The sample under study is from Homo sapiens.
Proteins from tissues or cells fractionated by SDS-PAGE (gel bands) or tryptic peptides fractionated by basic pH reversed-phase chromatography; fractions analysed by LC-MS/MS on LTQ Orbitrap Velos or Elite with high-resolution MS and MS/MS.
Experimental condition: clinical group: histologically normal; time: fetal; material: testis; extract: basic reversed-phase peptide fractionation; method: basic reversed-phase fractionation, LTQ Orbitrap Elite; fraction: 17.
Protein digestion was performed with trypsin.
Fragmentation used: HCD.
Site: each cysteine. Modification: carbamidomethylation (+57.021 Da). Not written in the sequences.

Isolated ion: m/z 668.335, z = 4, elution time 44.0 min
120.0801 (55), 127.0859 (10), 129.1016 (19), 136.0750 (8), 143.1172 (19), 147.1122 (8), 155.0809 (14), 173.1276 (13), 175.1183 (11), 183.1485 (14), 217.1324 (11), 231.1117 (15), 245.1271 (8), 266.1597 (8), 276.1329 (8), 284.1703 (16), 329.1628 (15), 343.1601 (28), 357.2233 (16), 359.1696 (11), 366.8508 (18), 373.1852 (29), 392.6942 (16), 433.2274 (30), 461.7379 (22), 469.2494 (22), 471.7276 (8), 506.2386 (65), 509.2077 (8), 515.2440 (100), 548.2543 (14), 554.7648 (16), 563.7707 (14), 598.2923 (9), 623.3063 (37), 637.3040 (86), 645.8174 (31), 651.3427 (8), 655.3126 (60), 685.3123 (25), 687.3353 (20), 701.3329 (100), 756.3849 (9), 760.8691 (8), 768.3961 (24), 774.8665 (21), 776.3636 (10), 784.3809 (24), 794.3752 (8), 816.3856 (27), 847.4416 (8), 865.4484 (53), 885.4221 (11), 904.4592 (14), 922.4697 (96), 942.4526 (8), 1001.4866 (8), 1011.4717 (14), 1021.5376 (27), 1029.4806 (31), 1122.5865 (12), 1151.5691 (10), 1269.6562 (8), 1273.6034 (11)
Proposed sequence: [Carbamyl]-YRGQHVTGSPFQFTVGPLGEGGAHK
Probability: 99%
PTMs: carbamylation on the N-terminus
Elemental formula: C119H176N36O35
Theoretical neutral mass: 2669.3099 Da
Explained intensity: 82%
Organism: Homo sapiens
Measured neutral mass: 2669.311 Da
What each peak is: 147.1122: y1, 284.1703: y2, 469.2494: y5, 598.2923: y6, 655.3126: y7, 768.3961: y8, 865.4484: y9, 433.2274: y9²⁺, 922.4697: y10, 461.7379: y10²⁺, 1021.5376: y11, 1122.5865: y12, 1269.6562: y13, 548.2543: b4, 685.3123: b5, 343.1601: b5²⁺, 784.3809: b6, 392.6942: b6²⁺, 885.4221: b7, 942.4526: b8, 471.7276: b8²⁺, 1029.4806: b9, 515.2440: b9²⁺, 563.7707: b10²⁺, 1273.6034: b11, 637.3040: b11²⁺, 701.3329: b12²⁺, 774.8665: b13²⁺, 129.1016: y1-H2O, 266.1597: y2-H2O, 847.4416: y9-H2O, 904.4592: y10-H2O, 1011.4717: b9-H2O, 506.2386: b9-H2O²⁺, 554.7648: b10-H2O²⁺, 816.3856: b14-H2O²⁺, 756.3849: a6, 1001.4866: a9, 127.0859: int GP-CO, 155.0809: int GP, 217.1324: int PF-CO, 245.1271: int PF, 276.1329: int FQ, 373.1852: int PFQ, 120.0801: Imm-F, 136.0750: Imm-Y